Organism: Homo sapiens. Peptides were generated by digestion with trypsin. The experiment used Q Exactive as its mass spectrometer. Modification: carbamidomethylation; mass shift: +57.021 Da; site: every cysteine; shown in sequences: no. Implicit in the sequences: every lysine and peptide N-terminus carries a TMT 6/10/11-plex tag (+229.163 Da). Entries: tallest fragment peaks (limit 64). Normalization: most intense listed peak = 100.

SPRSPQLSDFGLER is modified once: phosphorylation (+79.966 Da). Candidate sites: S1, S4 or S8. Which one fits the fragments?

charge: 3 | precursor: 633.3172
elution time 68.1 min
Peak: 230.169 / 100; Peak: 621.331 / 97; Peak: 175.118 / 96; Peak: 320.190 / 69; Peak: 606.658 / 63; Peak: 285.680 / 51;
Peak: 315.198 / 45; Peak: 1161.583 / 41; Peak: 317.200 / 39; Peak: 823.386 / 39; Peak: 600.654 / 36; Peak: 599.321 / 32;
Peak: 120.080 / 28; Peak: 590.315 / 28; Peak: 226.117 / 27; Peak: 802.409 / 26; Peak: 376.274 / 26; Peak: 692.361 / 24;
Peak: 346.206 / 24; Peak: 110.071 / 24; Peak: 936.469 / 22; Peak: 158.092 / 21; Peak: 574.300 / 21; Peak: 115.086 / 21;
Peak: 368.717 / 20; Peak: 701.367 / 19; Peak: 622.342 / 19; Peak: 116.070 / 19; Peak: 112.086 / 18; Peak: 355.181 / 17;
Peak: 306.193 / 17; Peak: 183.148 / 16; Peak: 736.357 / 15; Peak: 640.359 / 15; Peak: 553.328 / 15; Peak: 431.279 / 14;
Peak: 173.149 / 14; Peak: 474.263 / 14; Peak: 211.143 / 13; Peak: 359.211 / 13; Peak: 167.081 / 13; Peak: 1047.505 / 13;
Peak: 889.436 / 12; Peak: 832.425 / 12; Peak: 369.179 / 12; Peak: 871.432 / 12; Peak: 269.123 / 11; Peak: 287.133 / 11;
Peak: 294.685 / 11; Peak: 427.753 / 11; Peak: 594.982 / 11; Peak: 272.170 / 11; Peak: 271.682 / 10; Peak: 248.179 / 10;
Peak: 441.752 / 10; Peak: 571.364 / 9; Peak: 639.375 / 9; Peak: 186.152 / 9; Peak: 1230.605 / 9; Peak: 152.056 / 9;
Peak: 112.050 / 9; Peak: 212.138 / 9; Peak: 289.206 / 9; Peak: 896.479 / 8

The modified site is S4, giving SPRS[+79.9663]PQLSDFGLER. b3++ at 285.680 and b1 at 317.200 can be explained by S4 but not by S1. y7 at 823.386, y8 at 936.469 and y10 at 1161.583 will fit S4 but will not fit S8.

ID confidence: 99%
Marked peaks:
112.086  imm. R-NH3
120.080  imm. F
158.092  y1-NH3
175.118  y1
226.117  int PQ
230.169  cleaved tag
285.680  b3++
287.133  y2-NH3
289.206  a1
317.200  b1
320.190  b4-H3PO4++
368.717  b5-H3PO4++
369.179  b4++
474.263  y4
553.328  b3-NH3
590.315  b9-H3PO4++
600.654  precursor-H3PO4+++
621.331  y5
639.375  b4-H3PO4
692.361  b11-H3PO4++
736.357  y6
823.386  y7
936.469  y8
1047.505  y9-NH3
1161.583  y10
1230.605  y11-H3PO4